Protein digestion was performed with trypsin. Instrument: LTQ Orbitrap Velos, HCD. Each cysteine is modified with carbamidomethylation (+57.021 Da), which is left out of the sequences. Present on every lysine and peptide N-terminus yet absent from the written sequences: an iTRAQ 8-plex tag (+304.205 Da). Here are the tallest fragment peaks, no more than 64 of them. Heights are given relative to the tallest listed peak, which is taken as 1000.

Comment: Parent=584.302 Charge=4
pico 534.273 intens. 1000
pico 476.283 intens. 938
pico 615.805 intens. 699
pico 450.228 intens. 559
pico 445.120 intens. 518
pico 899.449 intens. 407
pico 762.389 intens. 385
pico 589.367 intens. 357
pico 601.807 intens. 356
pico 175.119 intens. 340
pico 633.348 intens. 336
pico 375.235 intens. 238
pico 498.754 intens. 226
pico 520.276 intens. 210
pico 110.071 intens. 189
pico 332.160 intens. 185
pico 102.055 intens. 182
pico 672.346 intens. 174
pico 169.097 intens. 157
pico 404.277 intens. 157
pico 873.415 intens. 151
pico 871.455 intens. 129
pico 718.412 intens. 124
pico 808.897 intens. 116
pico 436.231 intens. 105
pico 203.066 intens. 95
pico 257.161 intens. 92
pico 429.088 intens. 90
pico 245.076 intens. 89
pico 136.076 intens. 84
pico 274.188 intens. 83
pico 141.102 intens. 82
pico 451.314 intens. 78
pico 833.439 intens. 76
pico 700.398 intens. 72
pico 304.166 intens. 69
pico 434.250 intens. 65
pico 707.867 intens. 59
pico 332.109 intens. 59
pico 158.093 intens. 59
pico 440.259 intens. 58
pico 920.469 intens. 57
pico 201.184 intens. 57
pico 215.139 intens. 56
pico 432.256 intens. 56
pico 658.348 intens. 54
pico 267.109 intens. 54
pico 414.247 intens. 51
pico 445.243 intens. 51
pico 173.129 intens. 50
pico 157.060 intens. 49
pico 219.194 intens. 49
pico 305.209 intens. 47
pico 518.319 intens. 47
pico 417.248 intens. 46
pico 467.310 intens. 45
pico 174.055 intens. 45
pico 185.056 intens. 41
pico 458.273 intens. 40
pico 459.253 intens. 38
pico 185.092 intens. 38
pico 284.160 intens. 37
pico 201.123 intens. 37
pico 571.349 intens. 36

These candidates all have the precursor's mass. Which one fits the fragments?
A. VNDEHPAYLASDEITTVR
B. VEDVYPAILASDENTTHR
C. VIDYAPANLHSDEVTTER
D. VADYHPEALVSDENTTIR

The answer is A, VNDEHPAYLASDEITTVR. Matched b and y ions by option: 21 for A, 2 for B, 3 for C and 3 for D.

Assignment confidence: 99%
Peak annotations: {"175.119": "y1", "274.188": "y2", "375.235": "y3", "476.283": "y4", "589.367": "y5", "718.412": "y6", "833.439": "y7", "920.469": "y8", "404.277": "b1", "518.319": "b2", "633.348": "b3", "762.389": "b4", "899.449": "b5", "450.228": "b5^2", "498.754": "b6^2", "534.273": "b7^2", "615.805": "b8^2", "672.346": "b9^2", "707.867": "b10^2", "808.897": "b12^2", "873.415": "b13^2", "158.093": "y1-NH3", "257.161": "y2-NH3", "458.273": "y4-H2O", "459.253": "y4-NH3", "571.349": "y5-H2O", "700.398": "y6-H2O", "871.455": "a5", "141.102": "int. PA-CO", "169.097": "int. PA", "173.129": "int. TV-CO", "185.056": "int. SD-H2O", "201.123": "int. TV", "203.066": "int. SD", "215.139": "int. IT", "245.076": "int. DE", "267.109": "int. EH", "332.109": "int. SDE", "332.160": "int. PAY", "445.243": "int. PAYL", "102.055": "immonium E", "110.071": "immonium H", "136.076": "immonium Y", "305.209": "cleaved tag"}